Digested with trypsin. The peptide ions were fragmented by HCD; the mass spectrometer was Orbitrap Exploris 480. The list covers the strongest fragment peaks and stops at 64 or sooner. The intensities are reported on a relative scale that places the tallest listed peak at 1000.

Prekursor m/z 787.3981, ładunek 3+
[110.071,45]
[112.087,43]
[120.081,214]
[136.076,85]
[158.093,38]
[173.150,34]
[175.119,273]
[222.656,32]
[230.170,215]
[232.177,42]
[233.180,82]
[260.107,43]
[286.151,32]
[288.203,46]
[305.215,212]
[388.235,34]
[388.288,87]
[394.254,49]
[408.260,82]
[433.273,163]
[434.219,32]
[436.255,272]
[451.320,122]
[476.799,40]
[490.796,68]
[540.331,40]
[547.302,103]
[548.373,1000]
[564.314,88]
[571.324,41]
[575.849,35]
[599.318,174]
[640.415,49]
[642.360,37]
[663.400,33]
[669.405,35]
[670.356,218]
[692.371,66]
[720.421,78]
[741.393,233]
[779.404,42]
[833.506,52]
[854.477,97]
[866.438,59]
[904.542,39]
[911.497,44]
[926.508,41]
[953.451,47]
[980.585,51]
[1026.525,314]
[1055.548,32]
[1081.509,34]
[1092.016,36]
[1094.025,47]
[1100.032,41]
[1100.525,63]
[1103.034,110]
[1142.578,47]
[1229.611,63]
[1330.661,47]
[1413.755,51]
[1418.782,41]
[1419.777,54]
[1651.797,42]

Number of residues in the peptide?
The peptide has 17 residues.

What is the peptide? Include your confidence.
(tmtpro)-QMQSSFTSSEQELERLR
Est. probability: 99%

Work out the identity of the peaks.
R-NH3 immonium 112.087; F immonium 120.081; y1-NH3 158.093; y1 175.119; y3 2+ 222.656; y2 288.203; cleaved tag 305.215; b1 433.273; b2 564.314; y5-NH3 669.405; b3 692.371; b4 779.404; b5 866.438; y7-NH3 926.508; y8-NH3 1055.548; y9-NH3 1142.578; y10-NH3 1229.611; y11-NH3 1330.661; y14-NH3 1651.797

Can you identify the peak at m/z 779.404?
That's b4 at m/z 779.404, in other words the first 4 residues (QMQS), charge 1+.

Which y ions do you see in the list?
y1, y2 and y3.